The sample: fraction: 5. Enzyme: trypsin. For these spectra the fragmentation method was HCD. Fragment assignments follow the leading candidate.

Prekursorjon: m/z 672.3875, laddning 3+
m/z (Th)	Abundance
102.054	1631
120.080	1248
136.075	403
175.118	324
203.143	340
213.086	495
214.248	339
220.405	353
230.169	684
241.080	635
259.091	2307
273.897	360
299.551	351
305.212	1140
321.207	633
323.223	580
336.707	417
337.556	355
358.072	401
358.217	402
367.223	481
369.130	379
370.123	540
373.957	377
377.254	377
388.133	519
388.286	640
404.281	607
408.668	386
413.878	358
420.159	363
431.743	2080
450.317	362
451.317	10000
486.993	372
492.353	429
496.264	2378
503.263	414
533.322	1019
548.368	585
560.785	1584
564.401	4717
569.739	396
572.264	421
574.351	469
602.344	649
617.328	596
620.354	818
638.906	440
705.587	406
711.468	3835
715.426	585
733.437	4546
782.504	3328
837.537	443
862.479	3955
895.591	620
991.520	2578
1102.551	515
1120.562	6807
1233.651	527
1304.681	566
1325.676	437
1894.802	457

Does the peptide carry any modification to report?
Yes, this peptide carries a TMTpro tag on the N-terminus, deamidation on Q5 and a TMTpro tag on K12.

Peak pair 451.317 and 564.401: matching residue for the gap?
The separation is 113.084, consistent with leucine or isoleucine (L/I) at residue mass 113.084.

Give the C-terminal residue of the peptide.
It is lysine (K).

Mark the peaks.
y1: 451.32
y2: 564.40
y3: 711.47
y4: 782.50
y5: 895.59
b1: 404.28
b2: 533.32
b3: 620.35
b4: 733.44
b5: 862.48
b6: 991.52
b7: 1120.56
b8: 1233.65
b9: 1304.68
b3-H2O: 602.34
b4-H2O: 715.43
b7-H2O: 1102.55
internal Q[+0.9840]E-H2O: 241.08
internal Q[+0.9840]E: 259.09
internal Q[+0.9840]EE-H2O: 370.12
internal Q[+0.9840]EE: 388.13
immonium E: 102.05
immonium F: 120.08
intact tag: 305.21

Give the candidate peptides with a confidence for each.
[+304.2071]-VESLQ[+0.9840]EEIAFLK[+304.2071] (confidence 99%)

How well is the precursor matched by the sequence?
The deviation from the calculated m/z of 672.3901 is -3.8 ppm.

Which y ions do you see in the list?
y1, y2, y3, y4 and y5.

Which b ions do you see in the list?
b1, b2, b3, b4, b5, b6, b7, b8 and b9.

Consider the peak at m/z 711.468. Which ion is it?
The peak at m/z 711.468 is y3: the last 3 residues (FLK), charge 1+.